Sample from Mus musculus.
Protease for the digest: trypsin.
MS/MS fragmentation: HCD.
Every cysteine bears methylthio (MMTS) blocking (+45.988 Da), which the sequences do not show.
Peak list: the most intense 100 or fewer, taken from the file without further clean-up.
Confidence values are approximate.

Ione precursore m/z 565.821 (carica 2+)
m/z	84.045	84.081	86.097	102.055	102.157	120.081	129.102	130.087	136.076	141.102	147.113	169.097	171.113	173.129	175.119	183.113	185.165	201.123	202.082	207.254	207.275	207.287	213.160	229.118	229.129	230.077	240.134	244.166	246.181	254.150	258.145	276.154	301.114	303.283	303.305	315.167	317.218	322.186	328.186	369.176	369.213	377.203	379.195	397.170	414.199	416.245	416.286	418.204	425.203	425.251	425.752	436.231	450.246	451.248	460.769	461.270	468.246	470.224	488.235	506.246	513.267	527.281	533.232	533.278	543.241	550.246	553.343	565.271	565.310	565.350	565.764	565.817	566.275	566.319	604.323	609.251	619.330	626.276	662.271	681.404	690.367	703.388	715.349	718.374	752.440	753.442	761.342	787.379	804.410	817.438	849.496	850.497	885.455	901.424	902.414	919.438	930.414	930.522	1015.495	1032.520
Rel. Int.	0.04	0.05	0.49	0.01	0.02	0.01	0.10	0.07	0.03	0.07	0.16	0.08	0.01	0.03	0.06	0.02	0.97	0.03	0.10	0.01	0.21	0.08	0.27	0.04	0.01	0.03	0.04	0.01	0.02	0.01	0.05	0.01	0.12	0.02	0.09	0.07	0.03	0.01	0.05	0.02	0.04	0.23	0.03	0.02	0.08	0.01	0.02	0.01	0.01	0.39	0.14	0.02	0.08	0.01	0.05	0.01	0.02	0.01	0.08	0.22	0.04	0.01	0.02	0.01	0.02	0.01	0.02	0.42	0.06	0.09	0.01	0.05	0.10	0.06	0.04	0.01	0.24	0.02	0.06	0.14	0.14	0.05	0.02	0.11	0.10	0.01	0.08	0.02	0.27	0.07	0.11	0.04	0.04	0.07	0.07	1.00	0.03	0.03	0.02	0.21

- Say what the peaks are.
  y1 at 147.11, y2 at 246.18, y3 at 317.22, y4 at 416.29, y5 at 553.34, y7 at 681.40, y8 at 752.44, y9 at 849.50, y9++ at 425.25, y10++ at 460.77, b4 at 379.20, b8 at 715.35, b10 at 885.46, y1-H2O at 129.10, y1-NH3 at 130.09, a1 at 84.05, a2 at 183.11, a3 at 254.15, precursor++ at 565.82, imm K-NH3 at 84.08, y9++ 13C at 425.75, y10++ 13C at 461.27, precursor++ 13C at 566.32, y8 13C at 753.44, y9 13C at 850.50

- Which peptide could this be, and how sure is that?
  #1 [Gln->pyro-Glu]-QVAPAGAHVAVK (almost certain, 99%)
Apparently also in the isolation window: VLDNAIETEK/2 at m/z 566.30, with b2 at 213.16, y2 at 276.15, b3 at 328.19, y3 at 377.20, y4 at 506.25, b5 at 513.27, y5 at 619.33, y6 at 690.37, y7 at 804.41, y8 at 919.44, y9 at 1032.52